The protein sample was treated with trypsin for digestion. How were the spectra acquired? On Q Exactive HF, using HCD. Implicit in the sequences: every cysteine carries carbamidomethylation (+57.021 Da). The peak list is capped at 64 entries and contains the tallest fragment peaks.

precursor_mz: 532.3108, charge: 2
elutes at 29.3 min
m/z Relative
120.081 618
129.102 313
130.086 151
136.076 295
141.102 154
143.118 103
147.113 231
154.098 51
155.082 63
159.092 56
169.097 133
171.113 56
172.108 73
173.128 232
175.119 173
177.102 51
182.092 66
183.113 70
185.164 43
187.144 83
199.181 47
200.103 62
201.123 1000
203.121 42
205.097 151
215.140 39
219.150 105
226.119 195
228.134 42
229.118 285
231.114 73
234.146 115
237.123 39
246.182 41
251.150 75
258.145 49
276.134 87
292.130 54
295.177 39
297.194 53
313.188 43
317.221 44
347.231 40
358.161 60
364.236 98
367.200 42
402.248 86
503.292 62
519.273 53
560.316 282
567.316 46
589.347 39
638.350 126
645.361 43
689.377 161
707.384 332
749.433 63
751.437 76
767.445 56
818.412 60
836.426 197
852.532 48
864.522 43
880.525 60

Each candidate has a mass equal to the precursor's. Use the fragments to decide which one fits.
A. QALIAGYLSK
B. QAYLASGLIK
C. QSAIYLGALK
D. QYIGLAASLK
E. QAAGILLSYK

QALIAGYLSK, listed as A.

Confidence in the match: 0.99
Labelled peaks: 129.10 (y1-H2O), 136.08 (immonium Y), 147.11 (y1), 130.09 (y1-NH3), 638.35 (y6), 234.15 (y2), 751.44 (y7), 172.11 (a2), 182.09 (b2-H2O), 200.10 (b2), 567.32 (y5), 864.52 (y8), 313.19 (b3), 347.23 (y3), 295.18 (b3-H2O)